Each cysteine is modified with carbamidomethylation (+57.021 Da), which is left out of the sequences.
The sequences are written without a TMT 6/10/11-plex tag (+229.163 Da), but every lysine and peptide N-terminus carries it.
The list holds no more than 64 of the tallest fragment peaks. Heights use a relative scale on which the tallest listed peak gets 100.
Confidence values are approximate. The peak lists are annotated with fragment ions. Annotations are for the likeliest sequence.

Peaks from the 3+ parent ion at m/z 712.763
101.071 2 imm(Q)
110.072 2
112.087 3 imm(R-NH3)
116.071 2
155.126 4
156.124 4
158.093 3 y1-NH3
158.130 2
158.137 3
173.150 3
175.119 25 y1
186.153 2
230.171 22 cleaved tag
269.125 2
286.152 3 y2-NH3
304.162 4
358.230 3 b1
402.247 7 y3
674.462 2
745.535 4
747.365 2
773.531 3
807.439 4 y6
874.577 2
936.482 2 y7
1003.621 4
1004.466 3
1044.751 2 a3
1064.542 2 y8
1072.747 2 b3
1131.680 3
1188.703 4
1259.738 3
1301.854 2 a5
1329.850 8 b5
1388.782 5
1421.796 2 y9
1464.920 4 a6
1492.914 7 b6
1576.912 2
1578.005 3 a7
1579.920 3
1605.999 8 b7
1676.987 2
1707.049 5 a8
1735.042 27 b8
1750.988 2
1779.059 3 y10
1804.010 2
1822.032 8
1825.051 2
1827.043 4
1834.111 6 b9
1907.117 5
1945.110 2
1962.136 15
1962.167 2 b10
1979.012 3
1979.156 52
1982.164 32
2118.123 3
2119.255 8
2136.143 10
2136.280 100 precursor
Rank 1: QKKQEYLEVQR (very strong, 99%)
PTMs: only the fixed ones
Chemical formula: C87[13C]12H165N22[15N]3O26
Theoretical neutral mass: 2135.2671 Da
Explained intensity: 54%
Bond coverage: 10 of 10
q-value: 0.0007
Species: Homo sapiens
Neutral mass: 2135.267 Da
Order not fixed by the main ion series: none

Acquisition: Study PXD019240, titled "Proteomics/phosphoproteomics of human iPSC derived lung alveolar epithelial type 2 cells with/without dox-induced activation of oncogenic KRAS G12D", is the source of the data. The analysed material came from Homo sapiens. Sample conditions: strain: iPSC line with NKX2-1 GFP and SFTPC tdTomato reporters; material: iPSC-derived alveolar epithelial type 2 cells; genotype: doxycycline-inducible KRAS G12D in AAVS1; extract: whole proteome; tmt mix: doxycycline vs vehicle. The protease used was trypsin. The experiment used Q Exactive HF-X as its mass spectrometer. Peaks come from MaxQuant's processed lists, in which most multiply charged fragments are given as 1+.